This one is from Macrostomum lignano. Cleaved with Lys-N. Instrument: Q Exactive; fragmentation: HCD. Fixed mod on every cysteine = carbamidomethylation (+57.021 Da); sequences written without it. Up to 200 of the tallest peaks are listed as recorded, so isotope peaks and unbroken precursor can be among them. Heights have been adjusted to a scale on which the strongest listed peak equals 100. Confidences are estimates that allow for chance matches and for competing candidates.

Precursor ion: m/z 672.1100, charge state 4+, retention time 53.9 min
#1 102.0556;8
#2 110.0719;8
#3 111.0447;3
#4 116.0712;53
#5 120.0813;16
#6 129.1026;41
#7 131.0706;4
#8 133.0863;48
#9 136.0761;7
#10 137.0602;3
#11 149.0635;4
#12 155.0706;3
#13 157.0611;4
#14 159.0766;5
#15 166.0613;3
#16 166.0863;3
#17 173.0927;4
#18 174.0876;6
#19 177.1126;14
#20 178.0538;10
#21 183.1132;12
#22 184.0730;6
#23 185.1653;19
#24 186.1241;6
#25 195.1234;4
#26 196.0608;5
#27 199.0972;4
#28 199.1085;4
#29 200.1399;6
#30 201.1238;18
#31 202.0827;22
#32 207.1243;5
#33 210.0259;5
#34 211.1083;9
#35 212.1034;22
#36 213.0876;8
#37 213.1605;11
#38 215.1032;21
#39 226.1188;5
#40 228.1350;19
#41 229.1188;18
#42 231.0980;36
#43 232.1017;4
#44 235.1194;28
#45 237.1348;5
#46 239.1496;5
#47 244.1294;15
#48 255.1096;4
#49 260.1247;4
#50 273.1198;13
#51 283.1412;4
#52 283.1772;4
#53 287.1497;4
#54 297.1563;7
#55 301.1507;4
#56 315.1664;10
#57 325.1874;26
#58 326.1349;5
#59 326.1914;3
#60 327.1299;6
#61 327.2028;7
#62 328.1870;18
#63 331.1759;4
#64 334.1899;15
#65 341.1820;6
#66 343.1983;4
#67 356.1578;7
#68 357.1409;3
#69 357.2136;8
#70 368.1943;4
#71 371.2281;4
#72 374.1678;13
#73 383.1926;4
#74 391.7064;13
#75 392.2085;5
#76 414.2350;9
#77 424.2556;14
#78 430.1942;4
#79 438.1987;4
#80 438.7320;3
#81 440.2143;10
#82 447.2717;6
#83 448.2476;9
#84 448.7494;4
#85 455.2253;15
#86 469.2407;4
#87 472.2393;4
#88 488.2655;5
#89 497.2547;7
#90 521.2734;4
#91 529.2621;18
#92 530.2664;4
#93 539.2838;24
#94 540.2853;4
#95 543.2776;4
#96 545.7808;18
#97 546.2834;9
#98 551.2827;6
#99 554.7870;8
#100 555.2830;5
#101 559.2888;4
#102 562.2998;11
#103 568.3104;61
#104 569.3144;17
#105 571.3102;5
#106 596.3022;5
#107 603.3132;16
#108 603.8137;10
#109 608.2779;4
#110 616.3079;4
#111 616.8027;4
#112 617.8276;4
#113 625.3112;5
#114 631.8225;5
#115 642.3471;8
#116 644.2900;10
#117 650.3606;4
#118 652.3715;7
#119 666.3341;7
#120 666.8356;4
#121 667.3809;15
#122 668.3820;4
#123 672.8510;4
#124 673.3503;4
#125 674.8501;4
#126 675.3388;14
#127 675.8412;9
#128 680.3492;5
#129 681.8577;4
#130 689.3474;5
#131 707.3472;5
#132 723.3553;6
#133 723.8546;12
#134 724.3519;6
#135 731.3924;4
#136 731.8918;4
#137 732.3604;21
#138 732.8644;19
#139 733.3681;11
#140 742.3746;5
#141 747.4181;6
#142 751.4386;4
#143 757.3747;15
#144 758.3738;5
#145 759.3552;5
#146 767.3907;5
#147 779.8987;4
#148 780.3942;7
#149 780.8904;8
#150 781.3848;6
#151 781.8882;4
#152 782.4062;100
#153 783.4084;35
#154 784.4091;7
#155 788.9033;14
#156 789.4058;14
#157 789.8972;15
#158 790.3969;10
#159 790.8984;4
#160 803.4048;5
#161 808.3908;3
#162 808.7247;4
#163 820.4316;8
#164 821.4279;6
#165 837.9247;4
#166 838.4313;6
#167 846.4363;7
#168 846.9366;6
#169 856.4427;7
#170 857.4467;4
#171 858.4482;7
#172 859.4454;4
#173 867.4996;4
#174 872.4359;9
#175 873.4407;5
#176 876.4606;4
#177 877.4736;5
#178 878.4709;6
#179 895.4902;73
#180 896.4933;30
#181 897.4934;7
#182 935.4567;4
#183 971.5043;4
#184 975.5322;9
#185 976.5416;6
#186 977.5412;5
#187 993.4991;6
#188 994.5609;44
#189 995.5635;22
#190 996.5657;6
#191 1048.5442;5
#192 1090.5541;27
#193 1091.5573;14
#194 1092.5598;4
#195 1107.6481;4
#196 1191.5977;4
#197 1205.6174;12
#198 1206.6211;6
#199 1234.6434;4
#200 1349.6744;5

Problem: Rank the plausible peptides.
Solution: KDPNIVDLVLNSATPHVIDGKEVDP
Confidence in the match: 0.99
Could also be: n/a

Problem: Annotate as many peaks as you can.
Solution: 102.0556 is imm E, 110.0719 is imm H, 116.0712 is y1, 159.0766 is internal-SA, 173.0927 is internal-AT, 174.0876 is internal-NS-CO, 184.0730 is internal-NS-H2O, 185.1653 is internal-IV-CO, 186.1241 is internal-GK, 199.1085 is internal-TP, 200.1399 is internal-NI-CO, 201.1238 is internal-DL-CO, 202.0827 is internal-NS, 207.1243 is internal-PH-CO, 212.1034 is internal-PN, 213.0876 is y2-H2O, 213.1605 is internal-IV, 215.1032 is internal-VD, 226.1188 is b2-H2O, 228.1350 is internal-NI, 229.1188 is internal-DL, 231.0980 is y2, 232.1017 is y2 iso1, 235.1194 is internal-PH, 237.1348 is internal-HV, 244.1294 is b2, 255.1096 is internal-NSA-H2O, 260.1247 is internal-SAT, 273.1198 is internal-NSA, 297.1563 is internal-LNS-H2O, 301.1507 is internal-DGK, 315.1664 is internal-LNS, 325.1874 is b6-H2O++, 327.1299 is internal-DPN, 327.2028 is internal-NIV, 328.1870 is internal-IVD, 334.1899 is b6++, 341.1820 is b3, 357.2136 is internal-KEV, 374.1678 is internal-NSAT, 383.1926 is b7-NH3++, 391.7064 is b7++, 392.2085 is b7++ iso1, 414.2350 is internal-VLNS, 424.2556 is internal-PNIV, 430.1942 is internal-DGKE, 438.1987 is b4-NH3, 440.2143 is internal-DPNI, 447.2717 is internal-PHVI, 448.2476 is b8++, 448.7494 is b8++ iso1, 455.2253 is b4, 472.2393 is internal-KEVD, 539.2838 is internal-PNIVD, 540.2853 is internal-PNIVD iso1, 545.7808 is y10-H2O++, 546.2834 is y10-H2O++ iso1, 551.2827 is b5-NH3, 554.7870 is y10++, 562.2998 is internal-PHVID, 568.3104 is b5, 569.3144 is b5 iso1, 603.3132 is y11++, 603.8137 is y11++ iso1, 652.3715 is internal-PNIVDL, 667.3809 is b6, 668.3820 is b6 iso1, 680.3492 is y13-H2O++, 759.3552 is y7, 782.4062 is b7, 783.4084 is b7 iso1, 784.4091 is b7 iso2, 789.8972 is y15++, 790.3969 is y15++ iso1, 790.8984 is y15++ iso2, 837.9247 is y16-NH3++, 838.4313 is y16-NH3++ iso1, 846.4363 is y16++, 846.9366 is y16++ iso1, 867.4996 is a8, 872.4359 is y8, 873.4407 is y8 iso1, 877.4736 is b8-H2O, 878.4709 is b8-NH3, 895.4902 is b8, 896.4933 is b8 iso1, 897.4934 is b8 iso2, 971.5043 is y9, 994.5609 is b9, 995.5635 is b9 iso1, 996.5657 is b9 iso2, 1090.5541 is y10-H2O, 1091.5573 is y10-H2O iso1, 1092.5598 is y10-H2O iso2, 1107.6481 is b10, 1205.6174 is y11, 1206.6211 is y11 iso1

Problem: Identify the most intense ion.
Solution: m/z 782.4062 is assigned as b7, that is, the first 7 residues (KDPNIVD), charge 1+.

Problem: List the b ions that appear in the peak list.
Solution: b2, b3, b4, b5, b6, b7, b8, b9 and b10.

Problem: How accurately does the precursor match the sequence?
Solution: The computed m/z is 672.1078; the error is therefore +3.3 ppm.

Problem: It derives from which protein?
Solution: RRM domain-containing protein (A0A1I8JHD9), residues 66 to 90 (other genes whose proteins hold it: 2).